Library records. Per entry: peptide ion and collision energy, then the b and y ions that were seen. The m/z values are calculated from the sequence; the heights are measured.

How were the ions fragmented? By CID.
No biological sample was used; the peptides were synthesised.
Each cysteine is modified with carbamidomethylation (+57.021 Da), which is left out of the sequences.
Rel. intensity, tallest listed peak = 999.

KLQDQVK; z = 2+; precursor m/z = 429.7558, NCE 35
> 147.1128: 498 = y1
> 242.1863: 46 = b2
> 243.1396: 221 = b4^2
> 245.1370: 23 = y4^2
> 246.1812: 16 = y2
> 307.1689: 13 = b5^2
> 309.1663: 225 = y5^2
> 356.7030: 562 = b6^2
> 370.2449: 39 = b3
> 374.2398: 402 = y3
> 485.2718: 999 = b4
> 489.2667: 8 = y4
> 613.3304: 10 = b5
> 617.3253: 357 = y5
> 712.3988: 145 = b6
> 730.4094: 324 = y6

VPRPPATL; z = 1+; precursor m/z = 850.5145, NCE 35
> 304.1867: 5 = y3
> 353.2296: 529 = b3
> 401.2395: 52 = y4
> 450.2823: 20 = b4
> 498.2922: 999 = y5
> 547.3351: 8 = b5
> 618.3722: 86 = b6
> 654.3933: 552 = y6
> 719.4199: 271 = b7
> 751.4461: 82 = y7

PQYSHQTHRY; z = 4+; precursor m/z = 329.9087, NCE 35
> 169.5948: 3 = y2^2
> 182.0812: 110 = y1
> 192.7678: 2 = y4^3
> 226.1186: 323 = b2
> 235.4540: 67 = y5^3
> 238.1242: 157 = y3^2
> 281.1403: 443 = y6^3
> 288.6481: 240 = y4^2
> 307.1401: 185 = b5^2
> 310.1510: 195 = y7^3
> 327.1509: 1 = b8^3
> 338.1823: 345 = y2
> 352.6774: 216 = y5^2
> 364.5054: 403 = y8^3
> 371.1694: 74 = b6^2
> 379.1846: 349 = b9^3
> 389.1819: 341 = b3
> 407.1916: 140 = y9^3
> 421.2068: 999 = y6^2
> 421.6932: 999 = b7^2
> 464.7228: 304 = y7^2
> 475.2412: 158 = y3
> 476.2140: 103 = b4
> 546.2545: 75 = y8^2
> 568.2732: 1 = b9^2
> 576.2889: 112 = y4
> 613.2729: 24 = b5
> 704.3475: 12 = y5

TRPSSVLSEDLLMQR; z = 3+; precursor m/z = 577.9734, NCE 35
> 175.1190: 68 = y1
> 178.1080: 2 = b3^2
> 221.6241: 7 = b4^2
> 258.1561: 44 = b2
> 265.1401: 15 = b5^2
> 274.1547: 55 = y4^2
> 303.1775: 212 = y2
> 314.6743: 20 = b6^2
> 355.2088: 8 = b3
> 371.2163: 126 = b7^2
> 388.2102: 50 = y6^2
> 414.7323: 83 = b8^2
> 434.2180: 574 = y3
> 442.2408: 43 = b4
> 479.2536: 102 = b9^2
> 496.2475: 177 = y8^2
> 529.2729: 73 = b5
> 536.7671: 244 = b10^2
> 547.3021: 431 = y4
> 552.7896: 277 = y9^2
> 593.3091: 468 = b11^2
> 602.3237: 38 = y10^2
> 628.3413: 232 = b6
> 645.8397: 26 = y11^2
> 649.8512: 999 = b12^2
> 660.3862: 76 = y5
> 689.3558: 32 = y12^2
> 715.3714: 407 = b13^2
> 737.8821: 120 = y13^2
> 741.4254: 224 = b7
> 775.4131: 107 = y6
> 779.4007: 244 = b14^2
> 828.4574: 81 = b8
> 904.4557: 50 = y7
> 957.5000: 17 = b9
> 991.4877: 52 = y8
> 1072.5270: 42 = b10
> 1104.5718: 6 = y9
> 1185.6110: 7 = b11
> 1203.6401: 1 = y10
> 1290.6722: 2 = y11
> 1298.6951: 1 = b12

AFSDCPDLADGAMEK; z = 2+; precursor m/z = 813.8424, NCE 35
> 276.1554: 22 = y2
> 306.1448: 19 = b3
> 361.1629: 1 = y7^2
> 407.1959: 70 = y3
> 421.1718: 42 = b4
> 475.2184: 4 = y9^2
> 478.2330: 15 = y4
> 523.7448: 21 = y10^2
> 535.2545: 137 = y5
> 581.2025: 188 = b5
> 603.7601: 169 = y11^2
> 650.2814: 195 = y6
> 661.2736: 21 = y12^2
> 678.2552: 10 = b6
> 704.7896: 224 = y13^2
> 721.3185: 223 = y7
> 778.3238: 62 = y14^2
> 793.2821: 36 = b7
> 834.4026: 73 = y8
> 906.3662: 93 = b8
> 949.4295: 42 = y9
> 977.4033: 73 = b9
> 1046.4823: 999 = y10
> 1092.4303: 82 = b10
> 1149.4517: 9 = b11
> 1206.5129: 180 = y11
> 1220.4888: 53 = b12
> 1321.5399: 89 = y12
> 1351.5293: 34 = b13
> 1408.5719: 99 = y13
> 1480.5719: 41 = b14

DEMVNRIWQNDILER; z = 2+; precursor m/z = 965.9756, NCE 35
> 304.1616: 7 = y2
> 376.1173: 15 = b3
> 417.2456: 17 = y3
> 444.2327: 1 = y7^2
> 475.1857: 6 = b4
> 522.7502: 2 = b8^2
> 530.3297: 289 = y4
> 537.2723: 1 = y8^2
> 586.7795: 2 = b9^2
> 589.2286: 4 = b5
> 645.3566: 22 = y5
> 671.8649: 5 = y10^2
> 701.3145: 11 = b11^2
> 745.3298: 40 = b6
> 757.8564: 1 = b12^2
> 759.3995: 29 = y6
> 778.4206: 19 = y12^2
> 814.3985: 7 = b13^2
> 843.9409: 370 = y13^2
> 858.4138: 39 = b7
> 878.9198: 7 = b14^2
> 887.4581: 36 = y7
> 908.4622: 999 = y14^2
> 1044.4932: 35 = b8
> 1073.5375: 108 = y8
> 1172.5518: 24 = b9
> 1186.6215: 66 = y9
> 1286.5946: 68 = b10
> 1342.7227: 1 = y10
> 1401.6216: 319 = b11
> 1456.7655: 1 = y11
> 1514.7057: 37 = b12
> 1555.8340: 1 = y12
> 1627.7897: 18 = b13
> 1686.8744: 1 = y13
> 1756.8323: 72 = b14

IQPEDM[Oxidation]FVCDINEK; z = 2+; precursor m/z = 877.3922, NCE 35
> 276.1554: 1 = y2
> 339.2027: 1 = b3
> 390.1983: 15 = y3
> 439.2078: 1 = y7^2
> 468.2453: 2 = b4
> 503.2824: 14 = y4
> 512.7421: 1 = y8^2
> 583.2722: 6 = b5
> 586.2598: 1 = y9^2
> 618.3093: 10 = y5
> 643.7732: 1 = y10^2
> 708.2945: 1 = y11^2
> 730.3076: 5 = b6
> 756.8209: 999 = y12^2
> 778.3400: 35 = y6
> 820.8502: 8 = y13^2
> 877.3760: 1 = b7
> 877.4084: 1 = y7
> 976.4445: 17 = b8
> 1024.4768: 14 = y8
> 1136.4751: 6 = b9
> 1171.5122: 23 = y9
> 1251.5021: 6 = b10
> 1286.5392: 13 = y10
> 1364.5861: 11 = b11
> 1415.5818: 2 = y11
> 1478.6290: 2 = b12
> 1512.6345: 128 = y12
> 1607.6716: 3 = b13

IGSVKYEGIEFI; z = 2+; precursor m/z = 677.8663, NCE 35
> 258.1448: 14 = b3
> 279.1703: 311 = y2
> 357.2133: 47 = b4
> 389.2107: 3 = b7^2
> 408.2129: 118 = y3
> 474.2635: 20 = b9^2
> 485.3082: 77 = b5
> 521.2970: 19 = y4
> 538.7848: 440 = b10^2
> 549.2975: 11 = y9^2
> 578.3184: 68 = y5
> 592.8135: 74 = y10^2
> 612.3190: 928 = b11^2
> 621.3243: 69 = y11^2
> 648.3715: 71 = b6
> 707.3610: 28 = y6
> 777.4141: 245 = b7
> 834.4356: 66 = b8
> 870.4244: 72 = y7
> 947.5197: 667 = b9
> 998.5193: 97 = y8
> 1076.5623: 999 = b10
> 1097.5878: 24 = y9
> 1184.6198: 30 = y10
> 1223.6306: 109 = b11
> 1241.6412: 28 = y11

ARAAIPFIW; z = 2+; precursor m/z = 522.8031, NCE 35
> 205.0972: 383 = y1
> 228.1455: 3 = b2
> 290.6819: 4 = b6^2
> 299.1826: 1 = b3
> 318.1812: 109 = y2
> 364.2161: 34 = b7^2
> 370.2197: 11 = b4
> 420.7581: 495 = b8^2
> 465.2496: 6 = y3
> 483.3038: 747 = b5
> 562.3024: 687 = y4
> 580.3566: 8 = b6
> 675.3865: 7 = y5
> 727.4250: 202 = b7
> 746.4236: 1 = y6
> 817.4607: 4 = y7
> 840.5090: 999 = b8

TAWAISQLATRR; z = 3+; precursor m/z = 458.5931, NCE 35
> 166.1137: 1 = y2^2
> 173.0921: 101 = b2
> 175.1190: 4 = y1
> 252.1561: 2 = y4^2
> 331.2201: 3 = y2
> 359.1714: 33 = b3
> 372.7274: 9 = y6^2
> 416.2434: 25 = y7^2
> 430.2085: 35 = b4
> 432.2677: 2 = y3
> 472.7854: 65 = y8^2
> 508.3040: 172 = y9^2
> 543.2925: 5 = b5
> 601.3436: 999 = y10^2
> 616.3889: 1 = y5
> 630.3246: 5 = b6
> 636.8622: 20 = y11^2
> 831.4796: 1 = y7
> 871.4672: 1 = b8
> 942.5043: 1 = b9

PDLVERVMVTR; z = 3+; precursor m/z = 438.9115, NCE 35
> 175.1190: 28 = y1
> 188.1212: 1 = y3^2
> 213.0870: 145 = b2
> 253.6414: 7 = y4^2
> 276.1666: 22 = y2
> 303.1756: 16 = y5^2
> 326.1711: 85 = b3
> 355.6952: 39 = b6^2
> 375.2350: 63 = y3
> 381.2262: 84 = y6^2
> 405.2294: 39 = b7^2
> 425.2395: 33 = b4
> 445.7475: 166 = y7^2
> 470.7497: 18 = b8^2
> 495.2817: 265 = y8^2
> 506.2755: 59 = y4
> 520.2839: 591 = b9^2
> 551.8237: 659 = y9^2
> 554.2820: 14 = b5
> 570.8077: 10 = b10^2
> 605.3439: 35 = y5
> 609.3372: 999 = y10^2
> 710.3832: 9 = b6
> 809.4516: 2 = b7
> 890.4877: 1 = y7
> 940.4921: 3 = b8
> 989.5561: 1 = y8

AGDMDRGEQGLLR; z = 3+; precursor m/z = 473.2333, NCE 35
> 175.1190: 31 = y1
> 201.1472: 7 = y3^2
> 244.0928: 172 = b3
> 288.2030: 88 = y2
> 293.6872: 98 = y5^2
> 323.6343: 16 = b6^2
> 358.2085: 11 = y6^2
> 375.1333: 40 = b4
> 386.7192: 24 = y7^2
> 401.2871: 75 = y3
> 416.6663: 212 = b8^2
> 458.3085: 534 = y4
> 464.7698: 238 = y8^2
> 480.6956: 103 = b9^2
> 490.1602: 33 = b5
> 509.2064: 47 = b10^2
> 522.2833: 705 = y9^2
> 565.7484: 68 = b11^2
> 586.3671: 261 = y5
> 587.8035: 496 = y10^2
> 622.2904: 21 = b12^2
> 645.3170: 999 = y11^2
> 646.2614: 801 = b6
> 673.8277: 951 = y12^2
> 703.2828: 13 = b7
> 715.4097: 7 = y6
> 772.4312: 18 = y7
> 832.3254: 97 = b8
> 960.3840: 2 = b9
> 1017.4055: 4 = b10
> 1130.4895: 2 = b11

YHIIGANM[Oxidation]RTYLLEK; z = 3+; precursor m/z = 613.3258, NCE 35
> 195.1234: 6 = y3^2
> 276.1554: 5 = y2
> 301.1295: 241 = b2
> 328.1818: 9 = b6^2
> 333.1971: 4 = y5^2
> 383.7209: 2 = y6^2
> 385.2032: 1 = b7^2
> 389.2395: 10 = y3
> 414.2136: 139 = b3
> 458.7209: 8 = b8^2
> 461.7715: 3 = y7^2
> 502.3235: 14 = y4
> 527.2977: 45 = b4
> 535.2892: 4 = y8^2
> 587.2953: 18 = b10^2
> 592.3106: 354 = y9^2
> 627.8292: 69 = y10^2
> 656.3399: 142 = y11^2
> 665.3868: 5 = y5
> 668.8270: 9 = b11^2
> 712.8820: 464 = y12^2
> 725.3690: 33 = b12^2
> 766.4345: 8 = y6
> 769.3992: 999 = b7
> 769.4240: 999 = y13^2
> 781.9110: 77 = b13^2
> 837.9534: 29 = y14^2
> 846.4323: 41 = b14^2
> 922.5356: 3 = y7
> 1069.5710: 1 = y8
> 1254.6511: 2 = y10
> 1311.6726: 2 = y11
> 1336.6467: 1 = b11